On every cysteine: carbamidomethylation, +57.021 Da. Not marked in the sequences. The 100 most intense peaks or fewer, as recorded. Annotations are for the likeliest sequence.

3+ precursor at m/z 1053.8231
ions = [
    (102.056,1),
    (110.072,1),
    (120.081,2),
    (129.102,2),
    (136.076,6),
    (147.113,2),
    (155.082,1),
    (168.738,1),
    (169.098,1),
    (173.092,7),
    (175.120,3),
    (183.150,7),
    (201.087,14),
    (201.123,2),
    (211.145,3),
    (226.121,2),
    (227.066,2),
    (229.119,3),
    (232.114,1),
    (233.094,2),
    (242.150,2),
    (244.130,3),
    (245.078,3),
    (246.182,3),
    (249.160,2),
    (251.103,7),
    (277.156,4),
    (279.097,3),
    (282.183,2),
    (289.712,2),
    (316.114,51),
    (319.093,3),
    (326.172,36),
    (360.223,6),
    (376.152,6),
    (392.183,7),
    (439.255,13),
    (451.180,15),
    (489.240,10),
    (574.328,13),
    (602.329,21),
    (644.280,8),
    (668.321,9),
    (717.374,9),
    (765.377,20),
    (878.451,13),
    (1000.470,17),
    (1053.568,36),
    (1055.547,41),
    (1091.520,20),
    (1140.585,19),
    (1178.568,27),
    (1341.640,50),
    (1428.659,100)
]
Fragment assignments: 147.113 y1 +K; 246.182 y2 +V; 360.223 y3 +N; 717.374 y6 +DLE; 1091.520 y9 +MKD; 1178.568 y10 +S; 1341.640 y11 +Y; 1428.659 y12 +S; 201.087 b2 +AE; 316.114 b3 +D; 129.102 y1-H2O; 173.092 a2; 183.150 internal PI-CO; 201.123 internal LS; 211.145 internal PI; 227.066 internal ED-H2O; 229.119 internal ID; 233.094 internal SY-H2O; 244.130 internal KD; 245.078 internal ED; 249.160 internal LY-CO; 251.103 internal SY; 277.156 internal LY; 279.097 internal DY; 326.172 internal PID; 376.152 internal DYP; 392.183 internal DLY; 439.255 internal PIDL; 489.240 internal LM[+15.9949]DL; 765.377 internal PIDLYY; 102.056 imm(E); 136.076 imm(Y)
Likeliest peptide: AEDYPIDLYYLM[+15.9949]DLSYSMKDDLENVK [0.90]
Mass error: +3.9 ppm | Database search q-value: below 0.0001 | Protein match: Integrin beta-1 (ITGB1, P05556) | Location: 138-163 | Species: Homo sapiens

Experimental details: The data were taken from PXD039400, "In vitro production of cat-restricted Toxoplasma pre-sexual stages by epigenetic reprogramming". Organisms in this study: Homo sapiens and Toxoplasma gondii RH. Recorded for this sample: strain: RH AP2XII-1 mAID / AP2XI-2 mAID; material: infected human foreskin fibroblast cells; genotype: AP2XII-1 and AP2XI-2 conditional double knockdown (auxin-inducible degron); treatment: indole-3-acetic acid (AP2 depletion); time: 48 h; medium: DMEM with 10% fetal bovine serum. The protease here was trypsin. Measured on Q Exactive HF.